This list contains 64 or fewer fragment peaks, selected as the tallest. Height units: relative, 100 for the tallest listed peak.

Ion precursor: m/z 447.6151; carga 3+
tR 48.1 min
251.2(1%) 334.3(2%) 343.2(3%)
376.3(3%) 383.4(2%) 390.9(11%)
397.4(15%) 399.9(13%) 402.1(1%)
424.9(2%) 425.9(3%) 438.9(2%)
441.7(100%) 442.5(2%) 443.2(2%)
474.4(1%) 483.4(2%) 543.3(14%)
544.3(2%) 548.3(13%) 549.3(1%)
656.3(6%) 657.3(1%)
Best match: (+229.16)-ALEIHTAK(+229.16) [0.80] / (+229.16)-ALELHTAK(+229.16) [0.15]
Neutral mass: 1339.823 Da
Assignments (top candidate): y(1)+ at 376.3; y(3)+ at 548.3; y(4)++ at 343.2; y(5)++ at 399.9; b(3)+ at 543.3; b(4)+ at 656.3; b(5)++ at 397.4; y(4)-H2O++ at 334.3; y(5)-H2O++ at 390.9; precursor-H2O+++ at 441.7; b(3)+ isotope at 544.3; y(3)+ isotope at 549.3; b(4)+ isotope at 657.3

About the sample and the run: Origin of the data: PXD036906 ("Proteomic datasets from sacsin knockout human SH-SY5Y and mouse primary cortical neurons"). Source organism: Mus musculus. The proteins had been digested by trypsin. Ions fragmented via CID. Expect fragment mass errors of up to 0.5 m/z.